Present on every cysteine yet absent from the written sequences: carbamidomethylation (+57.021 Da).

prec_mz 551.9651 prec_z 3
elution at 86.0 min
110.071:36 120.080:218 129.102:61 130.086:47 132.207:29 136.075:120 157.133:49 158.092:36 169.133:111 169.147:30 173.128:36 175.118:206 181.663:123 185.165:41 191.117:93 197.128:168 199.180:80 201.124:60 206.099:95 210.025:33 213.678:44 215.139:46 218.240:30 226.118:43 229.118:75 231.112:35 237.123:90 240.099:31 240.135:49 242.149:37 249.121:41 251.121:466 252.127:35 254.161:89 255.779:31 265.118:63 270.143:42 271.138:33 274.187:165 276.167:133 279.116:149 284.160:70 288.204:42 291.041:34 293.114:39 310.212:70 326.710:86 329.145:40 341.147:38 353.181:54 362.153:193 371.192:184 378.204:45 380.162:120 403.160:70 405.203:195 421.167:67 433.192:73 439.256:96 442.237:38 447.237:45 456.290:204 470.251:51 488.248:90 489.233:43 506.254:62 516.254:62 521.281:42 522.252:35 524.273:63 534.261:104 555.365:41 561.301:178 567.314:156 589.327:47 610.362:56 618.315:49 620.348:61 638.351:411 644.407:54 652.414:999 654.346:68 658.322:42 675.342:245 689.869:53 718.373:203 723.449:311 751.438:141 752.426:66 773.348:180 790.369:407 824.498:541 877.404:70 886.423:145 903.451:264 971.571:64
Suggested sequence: PVIEQALLDNGVETR (confidence 99%)
Calculated mass: 1652.8733 Da
Mass error: +0.1 ppm
Matched intensity: 31%
Backbone bonds with an ion: 11 of 14
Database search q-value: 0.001
Protein match: NADH dehydrogenase-like protein Rv1812c (Rv1812c, P9WJJ1)
Position in protein: 206-220
Protein's organism: Mycobacterium tuberculosis
Peaks accounted for:
y1-NH3	158.092
a2	169.133
y1	175.118
b2	197.128
int NGV	271.138
y2	276.167
b3	310.212
int EQA	329.145
int IEQ-H2O	353.181
int IEQ	371.192
b4	439.256
y5	561.301
b5	567.314
b6	638.351
y6-NH3	658.322
y6	675.342
b7	751.438
y7-NH3	773.348
y7	790.369
y8-NH3	886.423
y8	903.451

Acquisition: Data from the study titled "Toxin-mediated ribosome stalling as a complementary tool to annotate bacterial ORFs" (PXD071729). The sample was sourced from Mycobacterium tuberculosis H37Rv. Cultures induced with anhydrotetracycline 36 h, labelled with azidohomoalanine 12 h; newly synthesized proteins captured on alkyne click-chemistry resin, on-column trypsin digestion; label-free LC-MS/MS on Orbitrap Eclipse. The protein sample was treated with trypsin for digestion. Spectrometer: Orbitrap Eclipse.